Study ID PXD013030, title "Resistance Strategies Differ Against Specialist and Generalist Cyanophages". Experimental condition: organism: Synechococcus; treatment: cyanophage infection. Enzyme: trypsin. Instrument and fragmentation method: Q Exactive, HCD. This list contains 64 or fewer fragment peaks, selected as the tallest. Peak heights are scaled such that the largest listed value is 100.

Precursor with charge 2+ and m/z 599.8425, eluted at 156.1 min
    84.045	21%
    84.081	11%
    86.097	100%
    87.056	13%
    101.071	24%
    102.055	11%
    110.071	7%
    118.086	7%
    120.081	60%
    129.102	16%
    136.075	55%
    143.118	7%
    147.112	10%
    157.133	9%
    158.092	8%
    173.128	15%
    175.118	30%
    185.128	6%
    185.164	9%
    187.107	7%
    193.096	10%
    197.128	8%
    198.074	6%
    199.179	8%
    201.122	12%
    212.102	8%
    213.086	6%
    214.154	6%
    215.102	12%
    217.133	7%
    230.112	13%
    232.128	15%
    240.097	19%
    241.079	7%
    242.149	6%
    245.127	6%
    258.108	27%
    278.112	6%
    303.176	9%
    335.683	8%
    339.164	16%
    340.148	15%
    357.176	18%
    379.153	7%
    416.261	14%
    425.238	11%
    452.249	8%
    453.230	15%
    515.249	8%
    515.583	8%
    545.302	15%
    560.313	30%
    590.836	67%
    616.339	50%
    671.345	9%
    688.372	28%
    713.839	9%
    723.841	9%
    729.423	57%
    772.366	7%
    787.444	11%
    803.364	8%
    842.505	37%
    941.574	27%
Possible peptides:
1. QEVILAELQR	0.99
Modified residues: none
Chemical formula: C52H91N15O17
Monoisotopic mass: 1197.6717 Da
Error: -1.1 ppm
Backbone bonds with an ion: 8 of 9
Neutral mass: 1197.670 Da
Residues whose order the peaks leave open: Q1-E2
Annotated peaks:
    84.045	21% <E-H2O immonium>
    84.081	11% <?>
    86.097	100% <L/I immonium>
    87.056	13% <?>
    101.071	24% <a1>
    102.055	11% <E immonium>
    110.071	7% <?>
    118.086	7% <?>
    120.081	60% <?>
    129.102	16% <?>
    136.075	55% <?>
    143.118	7% <?>
    147.112	10% <?>
    157.133	9% <int. LA-CO>
    158.092	8% <y1-NH3>
    173.128	15% <?>
    175.118	30% <y1>
    185.128	6% <int. LA>
    185.164	9% <?>
    187.107	7% <?>
    193.096	10% <?>
    197.128	8% <?>
    198.074	6% <?>
    199.179	8% <?>
    201.122	12% <?>
    212.102	8% <?>
    213.086	6% <?>
    214.154	6% <int. LQ-CO>
    215.102	12% <?>
    217.133	7% <?>
    230.112	13% <a2>
    232.128	15% <?>
    240.097	19% <b2-H2O>
    241.079	7% <b2-NH3>
    242.149	6% <int. LQ>
    245.127	6% <?>
    258.108	27% <b2>
    278.112	6% <?>
    303.176	9% <y2>
    335.683	8% <?>
    339.164	16% <b3-H2O>
    340.148	15% <b3-NH3>
    357.176	18% <b3>
    379.153	7% <?>
    416.261	14% <y3>
    425.238	11% <?>
    452.249	8% <b4-H2O>
    453.230	15% <b4-NH3>
    515.249	8% <?>
    515.583	8% <?>
    545.302	15% <y4>
    560.313	30% <?>
    590.836	67% <parent-H2O^2+>
    616.339	50% <y5>
    671.345	9% <?>
    688.372	28% <?>
    713.839	9% <?>
    723.841	9% <?>
    729.423	57% <y6>
    772.366	7% <?>
    787.444	11% <?>
    803.364	8% <?>
    842.505	37% <y7>
    941.574	27% <y8>